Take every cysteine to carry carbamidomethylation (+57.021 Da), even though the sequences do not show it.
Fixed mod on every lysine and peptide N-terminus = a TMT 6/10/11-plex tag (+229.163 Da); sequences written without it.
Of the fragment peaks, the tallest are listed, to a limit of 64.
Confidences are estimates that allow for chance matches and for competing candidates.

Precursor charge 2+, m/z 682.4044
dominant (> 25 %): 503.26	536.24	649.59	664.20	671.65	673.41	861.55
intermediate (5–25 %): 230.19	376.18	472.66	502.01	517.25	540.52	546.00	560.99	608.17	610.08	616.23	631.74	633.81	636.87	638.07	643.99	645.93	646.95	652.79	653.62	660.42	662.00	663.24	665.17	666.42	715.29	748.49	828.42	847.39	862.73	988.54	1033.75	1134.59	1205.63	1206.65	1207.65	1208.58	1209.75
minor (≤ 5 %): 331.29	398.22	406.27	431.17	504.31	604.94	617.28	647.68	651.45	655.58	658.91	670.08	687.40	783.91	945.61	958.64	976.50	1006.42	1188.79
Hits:
- TGDLVLCK: 0.99
Calculated monoisotopic mass: 1362.7947 Da | Precursor error: -0.3 ppm | Backbone bonds with an ion: 7 of 7 | Source protein: NuA3 HAT complex component PDP3 (PDP3, Q06188) | Organism: Saccharomyces cerevisiae | Neutral mass: 1362.794 Da
Peaks accounted for: 376.18 [y1] | 536.24 [y2] | 649.59 [y3] | 748.49 [y4] | 861.55 [y5] | 431.17 [y5(2+)] | 976.50 [y6] | 1033.75 [y7] | 517.25 [y7(2+)] | 331.29 [b1] | 503.26 [b3] | 616.23 [b4] | 715.29 [b5] | 828.42 [b6] | 988.54 [b7] | 958.64 [y6-18] | 687.40 [a5] | 673.41 [precursor-18(2+)] | 504.31 [b3 iso1] | 617.28 [b4 iso1] | 862.73 [y5 iso1]

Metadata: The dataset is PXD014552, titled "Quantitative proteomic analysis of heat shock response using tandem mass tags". The analysed material came from Saccharomyces cerevisiae. Sample conditions: run type: fraction series; method: TMT 2-plex, multinotch SPS-MS3, Orbitrap Fusion; fraction: fraction 20. MS2 resolution: low (0.5 m/z tolerance).